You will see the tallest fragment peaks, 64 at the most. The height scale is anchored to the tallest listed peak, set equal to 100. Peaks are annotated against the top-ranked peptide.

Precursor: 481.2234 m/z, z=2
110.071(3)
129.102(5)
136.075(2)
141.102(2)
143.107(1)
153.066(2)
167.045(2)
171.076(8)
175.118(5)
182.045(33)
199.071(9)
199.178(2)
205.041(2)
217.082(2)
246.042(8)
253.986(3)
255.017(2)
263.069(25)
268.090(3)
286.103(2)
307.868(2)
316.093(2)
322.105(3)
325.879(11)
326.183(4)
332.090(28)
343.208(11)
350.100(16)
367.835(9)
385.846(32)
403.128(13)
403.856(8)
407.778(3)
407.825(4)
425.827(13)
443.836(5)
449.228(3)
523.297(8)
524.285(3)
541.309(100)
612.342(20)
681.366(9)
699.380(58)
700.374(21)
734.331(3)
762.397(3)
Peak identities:
  175.118 y1
  199.071 b2-CH4SO
  263.069 b2
  286.103 b3-CH4SO
  322.105 a3
  326.183 y3-NH3
  332.090 b3-H2O
  343.208 y3
  350.100 b3
  403.128 b4-H2O
  449.228 precursor-CH4SO 2+
  523.297 y5-H2O
  524.285 y5-NH3
  541.309 y5
  612.342 y6
  681.366 y7-H2O
  699.380 y7
What it could be:
1. DM(ox)SAPTPAR (confidence 0.99)
Chemical formula: C38H64N12O15S; Calculated monoisotopic mass: 960.4335 Da; Error: -1.3 ppm; Cleavages seen: 5 of 8; Source protein: Ubiquitin-like modifier-activating enzyme ATG7 (ATG7, O95352); Measured neutral mass: 960.432 Da; Residues whose order the peaks leave open: D1-M2, P5-T6, P7-A8

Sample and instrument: Sample origin: Homo sapiens. The fragmentation method was HCD.